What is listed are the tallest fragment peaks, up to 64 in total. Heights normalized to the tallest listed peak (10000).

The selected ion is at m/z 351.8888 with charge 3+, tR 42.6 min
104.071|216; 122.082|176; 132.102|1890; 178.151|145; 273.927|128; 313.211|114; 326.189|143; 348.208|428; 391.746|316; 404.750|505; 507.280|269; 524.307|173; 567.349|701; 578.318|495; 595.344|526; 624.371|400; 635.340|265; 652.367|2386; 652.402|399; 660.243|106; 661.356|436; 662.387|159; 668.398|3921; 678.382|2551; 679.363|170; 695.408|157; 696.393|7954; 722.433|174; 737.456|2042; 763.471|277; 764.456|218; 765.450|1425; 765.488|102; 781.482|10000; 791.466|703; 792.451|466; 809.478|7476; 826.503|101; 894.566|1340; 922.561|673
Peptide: RRPNATLIL
Probability correct: 0.99
Could also be: none
Mass error: -0.8 ppm
Explained intensity: 79%
Bonds covered: 6 of 8
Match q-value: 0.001
From protein: N-acetyllactosaminide beta-1,3-N-acetylglucosaminyltransferase 3 (B3GNT3, Q9Y2A9)
Organism: Homo sapiens
Measured neutral mass: 1052.645 Da
Order not fixed by the main ion series: P3-N4
Fragment assignments:
104.071|216 = unassigned; 122.082|176 = unassigned; 132.102|1890 = y1; 178.151|145 = unassigned; 273.927|128 = unassigned; 313.211|114 = b2; 326.189|143 = unassigned; 348.208|428 = unassigned; 391.746|316 = unassigned; 404.750|505 = unassigned; 507.280|269 = b4-NH3; 524.307|173 = b4; 567.349|701 = a5; 578.318|495 = b5-NH3; 595.344|526 = b5; 624.371|400 = unassigned; 635.340|265 = unassigned; 652.367|2386 = unassigned; 652.402|399 = unassigned; 660.243|106 = unassigned; 661.356|436 = unassigned; 662.387|159 = unassigned; 668.398|3921 = a6; 678.382|2551 = b6-H2O; 679.363|170 = b6-NH3; 695.408|157 = unassigned; 696.393|7954 = b6; 722.433|174 = unassigned; 737.456|2042 = unassigned; 763.471|277 = unassigned; 764.456|218 = unassigned; 765.450|1425 = unassigned; 765.488|102 = unassigned; 781.482|10000 = a7; 791.466|703 = b7-H2O; 792.451|466 = b7-NH3; 809.478|7476 = b7; 826.503|101 = unassigned; 894.566|1340 = a8; 922.561|673 = b8

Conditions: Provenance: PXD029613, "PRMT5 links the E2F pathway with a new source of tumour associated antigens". Organism: Homo sapiens. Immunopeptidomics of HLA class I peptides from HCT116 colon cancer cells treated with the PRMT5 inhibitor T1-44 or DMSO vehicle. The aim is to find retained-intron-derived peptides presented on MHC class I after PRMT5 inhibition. The peptides under study were measured in the absence of a protease digestion step. The measurements were made on Orbitrap Fusion Lumos.